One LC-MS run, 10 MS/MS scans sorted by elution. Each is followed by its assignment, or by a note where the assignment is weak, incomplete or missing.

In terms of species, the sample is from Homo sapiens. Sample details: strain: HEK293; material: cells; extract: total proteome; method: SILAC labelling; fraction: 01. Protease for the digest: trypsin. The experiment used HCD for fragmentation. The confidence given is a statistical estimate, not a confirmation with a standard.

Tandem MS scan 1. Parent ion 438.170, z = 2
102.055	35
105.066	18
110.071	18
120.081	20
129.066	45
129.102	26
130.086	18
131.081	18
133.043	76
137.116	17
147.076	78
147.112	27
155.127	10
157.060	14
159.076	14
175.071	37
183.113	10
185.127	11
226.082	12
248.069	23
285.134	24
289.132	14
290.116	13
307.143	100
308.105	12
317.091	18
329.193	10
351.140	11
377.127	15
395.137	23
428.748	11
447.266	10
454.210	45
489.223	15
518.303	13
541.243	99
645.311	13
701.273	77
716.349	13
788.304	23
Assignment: SSC[Carbamidomethyl]SFC[Carbamidomethyl]K
Confidence in the match: confident, 99%
Protein's organism: Homo sapiens
Annotated peaks:
102.055	35	unknown
105.066	18	unknown
110.071	18	unknown
120.081	20	imm(F)
129.066	45	unknown
129.102	26	y1-18
130.086	18	y1-17
131.081	18	unknown
133.043	76	imm(C(cam))
137.116	17	unknown
147.076	78	a2
147.112	27	y1
155.127	10	unknown
157.060	14	b2-18
159.076	14	unknown
175.071	37	b2
183.113	10	unknown
185.127	11	unknown
226.082	12	unknown
248.069	23	SC[Carbamidomethyl] internal
285.134	24	unknown
289.132	14	y2-18
290.116	13	y2-17
307.143	100	y2
308.105	12	FC[Carbamidomethyl] internal
317.091	18	b3-18
329.193	10	unknown
351.140	11	y5^2
377.127	15	C[Carbamidomethyl]SF-18 internal
395.137	23	C[Carbamidomethyl]SF internal
428.748	11	unknown
447.266	10	unknown
454.210	45	y3
489.223	15	unknown
518.303	13	unknown
541.243	99	y4
645.311	13	unknown
701.273	77	y5
716.349	13	unknown
788.304	23	y6

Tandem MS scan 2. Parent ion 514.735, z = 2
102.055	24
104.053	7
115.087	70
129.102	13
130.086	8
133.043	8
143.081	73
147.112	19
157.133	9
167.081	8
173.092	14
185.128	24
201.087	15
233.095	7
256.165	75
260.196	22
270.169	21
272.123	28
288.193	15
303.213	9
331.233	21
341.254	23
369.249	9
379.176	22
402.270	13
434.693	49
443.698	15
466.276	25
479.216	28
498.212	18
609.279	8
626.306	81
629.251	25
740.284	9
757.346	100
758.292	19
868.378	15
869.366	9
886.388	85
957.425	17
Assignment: AAEMC[Carbamidomethyl]YRK
Confidence in the match: confident, 99%
Protein's organism: Homo sapiens
Annotated peaks:
102.055	24	imm(E)
104.053	7	imm(M)
115.087	70	a2
129.102	13	y1-18
130.086	8	y1-17
133.043	8	imm(C(cam))
143.081	73	b2
147.112	19	y1
157.133	9	unknown
167.081	8	unknown
173.092	14	AE-28 internal
185.128	24	unknown
201.087	15	AE internal
233.095	7	unknown
256.165	75	unknown
260.196	22	unknown
270.169	21	unknown
272.123	28	b3
288.193	15	unknown
303.213	9	y2
331.233	21	unknown
341.254	23	unknown
369.249	9	unknown
379.176	22	y5^2
402.270	13	unknown
434.693	49	y6-18^2
443.698	15	y6^2
466.276	25	y3
479.216	28	y7^2
498.212	18	unknown
609.279	8	y4-17
626.306	81	y4
629.251	25	unknown
740.284	9	unknown
757.346	100	y5
758.292	19	unknown
868.378	15	y6-18
869.366	9	y6-17
886.388	85	y6
957.425	17	y7

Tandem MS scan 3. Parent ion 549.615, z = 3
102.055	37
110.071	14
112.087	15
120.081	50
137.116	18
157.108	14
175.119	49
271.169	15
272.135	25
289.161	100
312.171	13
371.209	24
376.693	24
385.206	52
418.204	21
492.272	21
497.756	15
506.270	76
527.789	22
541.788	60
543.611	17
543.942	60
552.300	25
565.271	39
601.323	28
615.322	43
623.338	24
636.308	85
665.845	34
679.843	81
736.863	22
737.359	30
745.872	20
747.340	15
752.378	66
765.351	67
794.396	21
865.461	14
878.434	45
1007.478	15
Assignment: RRQQAELEAFENR
Confidence in the match: confident, 99%
Protein's organism: Homo sapiens
Annotated peaks:
102.055	37	imm(E)
110.071	14	unknown
112.087	15	imm(R-17)
120.081	50	imm(F)
137.116	18	unknown
157.108	14	b2^2
175.119	49	y1
271.169	15	unknown
272.135	25	y2-17
289.161	100	y2
312.171	13	b5-17^2
371.209	24	unknown
376.693	24	b6-17^2
385.206	52	b6^2
418.204	21	y3
492.272	21	unknown
497.756	15	b8-17^2
506.270	76	b8^2
527.789	22	unknown
541.788	60	b9^2
543.611	17	precursor-18^3
543.942	60	precursor-17^3
552.300	25	b4-17
565.271	39	y4
601.323	28	unknown
615.322	43	b10^2
623.338	24	b5-17
636.308	85	y5
665.845	34	unknown
679.843	81	b11^2
736.863	22	b12^2
737.359	30	y12-17^2
745.872	20	y12^2
747.340	15	y6-18
752.378	66	b6-17
765.351	67	y6
794.396	21	unknown
865.461	14	b7-17
878.434	45	y7
1007.478	15	y8

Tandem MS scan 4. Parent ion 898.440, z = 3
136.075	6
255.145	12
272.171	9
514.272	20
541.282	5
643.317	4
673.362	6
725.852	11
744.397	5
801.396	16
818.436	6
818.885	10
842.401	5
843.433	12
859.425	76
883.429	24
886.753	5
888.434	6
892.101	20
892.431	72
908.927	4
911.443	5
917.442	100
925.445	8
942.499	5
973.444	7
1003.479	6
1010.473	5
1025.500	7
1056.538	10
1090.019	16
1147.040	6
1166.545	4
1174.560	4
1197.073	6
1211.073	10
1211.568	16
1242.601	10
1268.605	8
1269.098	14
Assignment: RSTTQVADSGYQRGENVTVENQPR isolated at M+1
Confidence in the match: probable, 90%
Protein's organism: Homo sapiens
Annotated peaks:
136.075	6	imm(Y)
255.145	12	y2-17
272.171	9	y2
514.272	20	y4
541.282	5	unknown
643.317	4	y5
673.362	6	b6
725.852	11	b13^2
744.397	5	b7
801.396	16	unknown
818.436	6	unknown
818.885	10	b15^2
842.401	5	b8-17
843.433	12	y7
859.425	76	b8
883.429	24	unknown
886.753	5	unknown
888.434	6	unknown
892.101	20	precursor-18^3
892.431	72	precursor-17^3
908.927	4	y16-17^2
911.443	5	unknown
917.442	100	y16^2
925.445	8	b17^2
942.499	5	y8
973.444	7	unknown
1003.479	6	b10
1010.473	5	y18^2
1025.500	7	b19^2
1056.538	10	y9
1090.019	16	b20^2
1147.040	6	b21^2
1166.545	4	b11
1174.560	4	y21^2
1197.073	6	unknown
1211.073	10	b22^2
1211.568	16	b22^2 13C
1242.601	10	y11
1268.605	8	y23^2
1269.098	14	y23^2 13C

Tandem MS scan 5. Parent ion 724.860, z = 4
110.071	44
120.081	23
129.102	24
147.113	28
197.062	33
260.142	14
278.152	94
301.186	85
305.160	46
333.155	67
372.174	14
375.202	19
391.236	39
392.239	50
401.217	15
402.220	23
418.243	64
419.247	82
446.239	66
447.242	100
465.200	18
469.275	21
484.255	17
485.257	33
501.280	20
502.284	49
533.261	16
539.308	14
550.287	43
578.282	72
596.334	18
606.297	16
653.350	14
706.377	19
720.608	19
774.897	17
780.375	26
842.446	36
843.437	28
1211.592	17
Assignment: LRAQASGSAHSTPNLGHPEDSGVSAPAPGK
Confidence in the match: possible, 60%
Close rivals: anything else, possible, 40%
Annotated peaks:
110.071	44	imm(H)
120.081	23	unknown
129.102	24	y1-18
147.113	28	y1
197.062	33	unknown
260.142	14	unknown
278.152	94	unknown
301.186	85	y3
305.160	46	unknown
333.155	67	unknown
372.174	14	unknown
375.202	19	unknown
391.236	39	unknown
392.239	50	unknown
401.217	15	unknown
402.220	23	unknown
418.243	64	unknown
419.247	82	unknown
446.239	66	unknown
447.242	100	unknown
465.200	18	unknown
469.275	21	y5
484.255	17	unknown
485.257	33	unknown
501.280	20	unknown
502.284	49	unknown
533.261	16	unknown
539.308	14	unknown
550.287	43	unknown
578.282	72	unknown
596.334	18	unknown
606.297	16	y13^2
653.350	14	unknown
706.377	19	unknown
720.608	19	precursor-17^4
774.897	17	b16^2
780.375	26	unknown
842.446	36	b9
843.437	28	unknown
1211.592	17	y13

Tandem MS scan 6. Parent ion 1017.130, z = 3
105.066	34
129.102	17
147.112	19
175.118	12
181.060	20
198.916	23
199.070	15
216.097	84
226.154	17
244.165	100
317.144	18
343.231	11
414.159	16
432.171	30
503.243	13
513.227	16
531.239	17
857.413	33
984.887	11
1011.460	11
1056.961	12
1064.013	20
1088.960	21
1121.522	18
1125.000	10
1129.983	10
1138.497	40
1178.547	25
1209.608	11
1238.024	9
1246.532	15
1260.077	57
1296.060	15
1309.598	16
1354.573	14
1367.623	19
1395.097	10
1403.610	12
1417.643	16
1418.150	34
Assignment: SQTDVYNDSTNLAC[Carbamidomethyl]RN[Deamidated]GHLQSESGAVPK
Confidence in the match: likely, 80%
Close rivals: SQTDVYNDSTN[Deamidated]LAC[Carbamidomethyl]RNGHLQSESGAVPK, unlikely, 10%; anything else, unlikely, 10%
Protein's organism: Homo sapiens
Annotated peaks (best match):
105.066	34	unknown
129.102	17	y1-18
147.112	19	y1
175.118	12	unknown
181.060	20	unknown
198.916	23	unknown
199.070	15	b2-17
216.097	84	b2
226.154	17	y2-18
244.165	100	y2
317.144	18	b3
343.231	11	y3
414.159	16	b4-18
432.171	30	b4
503.243	13	a5
513.227	16	b5-18
531.239	17	b5
857.413	33	unknown
984.887	11	unknown
1011.460	11	precursor-17^3
1056.961	12	unknown
1064.013	20	y20^2
1088.960	21	unknown
1121.522	18	y21^2
1125.000	10	unknown
1129.983	10	b20-17^2
1138.497	40	b20^2
1178.547	25	y22^2
1209.608	11	y12
1238.024	9	b22-17^2
1246.532	15	b22^2
1260.077	57	y23^2
1296.060	15	unknown
1309.598	16	y24^2
1354.573	14	unknown
1367.623	19	unknown
1395.097	10	b26-17^2
1403.610	12	b26^2
1417.643	16	y26^2
1418.150	34	y26^2 13C

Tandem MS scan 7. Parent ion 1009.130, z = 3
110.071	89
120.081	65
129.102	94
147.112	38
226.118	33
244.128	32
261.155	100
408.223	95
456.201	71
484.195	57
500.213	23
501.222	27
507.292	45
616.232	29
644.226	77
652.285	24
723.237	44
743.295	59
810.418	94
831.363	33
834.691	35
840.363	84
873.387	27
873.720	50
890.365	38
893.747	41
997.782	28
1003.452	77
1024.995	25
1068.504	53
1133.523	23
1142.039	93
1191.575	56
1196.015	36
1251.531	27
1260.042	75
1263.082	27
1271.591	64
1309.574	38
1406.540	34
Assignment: MTNHC[Carbamidomethyl]VFSANEDHETIRNYAQVFNK
Confidence in the match: probable, 90%
Protein's organism: Homo sapiens
Annotated peaks:
110.071	89	imm(H)
120.081	65	imm(F)
129.102	94	y1-18
147.112	38	y1
226.118	33	unknown
244.128	32	y2-17
261.155	100	y2
408.223	95	y3
456.201	71	a4
484.195	57	b4
500.213	23	unknown
501.222	27	unknown
507.292	45	y4
616.232	29	a5
644.226	77	b5
652.285	24	unknown
723.237	44	unknown
743.295	59	b6
810.418	94	y13^2
831.363	33	unknown
834.691	35	unknown
840.363	84	unknown
873.387	27	unknown
873.720	50	unknown
890.365	38	b7
893.747	41	y22^3
997.782	28	unknown
1003.452	77	precursor-17^3
1024.995	25	y17^2
1068.504	53	y18^2
1133.523	23	y19-17^2
1142.039	93	y19^2
1191.575	56	y20^2
1196.015	36	b20^2
1251.531	27	b21-17^2
1260.042	75	b21^2
1263.082	27	y21-17^2
1271.591	64	y21^2
1309.574	38	b22^2
1406.540	34	b12

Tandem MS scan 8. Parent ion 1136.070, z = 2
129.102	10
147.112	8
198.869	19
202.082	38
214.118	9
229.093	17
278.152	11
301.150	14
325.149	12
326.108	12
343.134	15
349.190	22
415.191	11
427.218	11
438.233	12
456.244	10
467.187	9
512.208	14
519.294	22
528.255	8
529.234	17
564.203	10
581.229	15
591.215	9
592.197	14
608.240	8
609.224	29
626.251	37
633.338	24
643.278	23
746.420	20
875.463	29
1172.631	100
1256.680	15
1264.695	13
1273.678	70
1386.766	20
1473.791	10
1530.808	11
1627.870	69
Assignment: SNVNNNPGSITPTVELNGLAMK isolated at M+1
Confidence in the match: probable, 90%
Protein's organism: Homo sapiens
Annotated peaks:
129.102	10	y1-18
147.112	8	y1
198.869	19	unknown
202.082	38	b2
214.118	9	NV internal
229.093	17	NN internal
278.152	11	y2
301.150	14	b3
325.149	12	unknown
326.108	12	unknown
343.134	15	NNN internal
349.190	22	y3
415.191	11	b4
427.218	11	PTVE internal
438.233	12	unknown
456.244	10	VELN internal
467.187	9	unknown
512.208	14	b5-17
519.294	22	y5
528.255	8	unknown
529.234	17	b5
564.203	10	unknown
581.229	15	unknown
591.215	9	unknown
592.197	14	unknown
608.240	8	unknown
609.224	29	unknown
626.251	37	b6-17
633.338	24	y6
643.278	23	b6
746.420	20	y7
875.463	29	y8
1172.631	100	y11
1256.680	15	unknown
1264.695	13	unknown
1273.678	70	y12
1386.766	20	y13
1473.791	10	y14
1530.808	11	y15
1627.870	69	y16

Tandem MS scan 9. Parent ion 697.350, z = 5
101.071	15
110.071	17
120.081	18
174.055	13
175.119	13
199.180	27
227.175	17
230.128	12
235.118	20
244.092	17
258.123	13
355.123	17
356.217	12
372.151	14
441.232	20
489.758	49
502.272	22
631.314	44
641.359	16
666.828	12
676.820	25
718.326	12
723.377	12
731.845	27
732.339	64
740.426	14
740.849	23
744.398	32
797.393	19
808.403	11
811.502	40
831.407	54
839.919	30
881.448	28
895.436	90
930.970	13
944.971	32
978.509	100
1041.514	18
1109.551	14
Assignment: IIELC[Carbamidomethyl]HQFPHGITDQVIQNEMPHIEAQQR isolated at M+1
Confidence in the match: probable, 90%
Protein's organism: Homo sapiens
Annotated peaks:
101.071	15	imm(Q)
110.071	17	imm(H)
120.081	18	imm(F)
174.055	13	unknown
175.119	13	y1
199.180	27	a2
227.175	17	b2
230.128	12	unknown
235.118	20	PH internal
244.092	17	DQ internal
258.123	13	unknown
355.123	17	unknown
356.217	12	b3
372.151	14	QNE internal
441.232	20	y7^2
489.758	49	y8^2
502.272	22	y4
631.314	44	y5
641.359	16	unknown
666.828	12	b11^2
676.820	25	y11^2
718.326	12	unknown
723.377	12	b12^2
731.845	27	y12-18^2
732.339	64	y12-17^2
740.426	14	unknown
740.849	23	y12^2
744.398	32	y6
797.393	19	y13^2
808.403	11	unknown
811.502	40	unknown
831.407	54	b14^2
839.919	30	unknown
881.448	28	unknown
895.436	90	b15^2
930.970	13	unknown
944.971	32	b16^2
978.509	100	y8
1041.514	18	b8
1109.551	14	y9

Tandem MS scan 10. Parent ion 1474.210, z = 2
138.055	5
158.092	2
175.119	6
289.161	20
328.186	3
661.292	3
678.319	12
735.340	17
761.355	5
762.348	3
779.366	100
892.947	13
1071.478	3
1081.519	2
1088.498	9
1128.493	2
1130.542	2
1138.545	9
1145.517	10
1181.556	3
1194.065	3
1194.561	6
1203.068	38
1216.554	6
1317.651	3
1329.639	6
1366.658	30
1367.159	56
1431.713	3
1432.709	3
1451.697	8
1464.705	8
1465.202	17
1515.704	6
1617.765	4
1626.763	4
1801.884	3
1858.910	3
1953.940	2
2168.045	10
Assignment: VDLVDENFTELRGEIAGPPDTPYEGGR isolated at M+1
Confidence in the match: probable, 90%
Protein's organism: Homo sapiens
Annotated peaks:
138.055	5	unknown
158.092	2	y1-17
175.119	6	y1
289.161	20	y3
328.186	3	b3
661.292	3	y6-17
678.319	12	y6
735.340	17	unknown
761.355	5	y7-18
762.348	3	unknown
779.366	100	y7
892.947	13	y17^2
1071.478	3	y10-17
1081.519	2	y20^2
1088.498	9	y10
1128.493	2	y11-17
1130.542	2	unknown
1138.545	9	y21^2
1145.517	10	y11
1181.556	3	unknown
1194.065	3	y22-18^2
1194.561	6	y22-17^2
1203.068	38	y22^2
1216.554	6	y12
1317.651	3	unknown
1329.639	6	y13
1366.658	30	y25^2
1367.159	56	y25^2 13C
1431.713	3	b12
1432.709	3	b12 13C
1451.697	8	unknown
1464.705	8	precursor-18^2
1465.202	17	precursor-17^2
1515.704	6	y15
1617.765	4	b14
1626.763	4	unknown
1801.884	3	b16
1858.910	3	b17
1953.940	2	unknown
2168.045	10	b20